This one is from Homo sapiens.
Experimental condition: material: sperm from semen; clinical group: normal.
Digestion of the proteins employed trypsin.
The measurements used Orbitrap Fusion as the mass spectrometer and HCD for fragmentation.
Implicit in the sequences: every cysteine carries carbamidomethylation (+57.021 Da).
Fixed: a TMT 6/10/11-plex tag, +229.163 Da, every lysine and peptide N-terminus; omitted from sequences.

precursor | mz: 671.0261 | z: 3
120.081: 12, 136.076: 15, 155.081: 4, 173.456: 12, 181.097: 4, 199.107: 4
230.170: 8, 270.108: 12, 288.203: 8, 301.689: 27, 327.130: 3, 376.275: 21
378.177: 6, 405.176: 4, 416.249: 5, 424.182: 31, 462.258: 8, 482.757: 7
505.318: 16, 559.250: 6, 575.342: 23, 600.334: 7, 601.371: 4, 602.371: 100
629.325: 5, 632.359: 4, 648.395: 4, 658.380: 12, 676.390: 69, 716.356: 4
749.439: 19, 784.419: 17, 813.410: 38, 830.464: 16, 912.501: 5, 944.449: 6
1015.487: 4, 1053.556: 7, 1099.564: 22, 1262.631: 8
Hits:
1. TMLTPGPGDYFPEK	confident
PTMs: only the fixed ones; Elemental formula: C87[13C]8H145N17[15N]2O26S; Monoisotopic mass: 2010.0538 Da; Mass error: +1.3 ppm; Explained intensity: 76%; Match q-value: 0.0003; Protein match: Ciliary microtubule associated protein 1A (CIMAP1A, Q96PU9); Organism: Homo sapiens; Residues the ladder does not order: T1-M2, P5-G6, P7-D9
What each peak is:
120.081: 12 "immonium F", 136.076: 15 "immonium Y", 155.081: 4 "internal-PG", 173.456: 12 "?", 181.097: 4 "internal-TP-H2O", 199.107: 4 "internal-TP"
230.170: 8 "whole tag", 270.108: 12 "internal-PGD", 288.203: 8 "?", 301.689: 27 "y3++", 327.130: 3 "internal-GPGD", 376.275: 21 "y1"
378.177: 6 "?", 405.176: 4 "?", 416.249: 5 "?", 424.182: 31 "internal-PGPGD", 462.258: 8 "b2", 482.757: 7 "?"
505.318: 16 "y2", 559.250: 6 "?", 575.342: 23 "b3", 600.334: 7 "?", 601.371: 4 "?", 602.371: 100 "y3"
629.325: 5 "?", 632.359: 4 "?", 648.395: 4 "a4", 658.380: 12 "b4-H2O", 676.390: 69 "b4", 716.356: 4 "?"
749.439: 19 "y4", 784.419: 17 "?", 813.410: 38 "?", 830.464: 16 "b6", 912.501: 5 "y5", 944.449: 6 "?"
1015.487: 4 "?", 1053.556: 7 "?", 1099.564: 22 "b9", 1262.631: 8 "b10"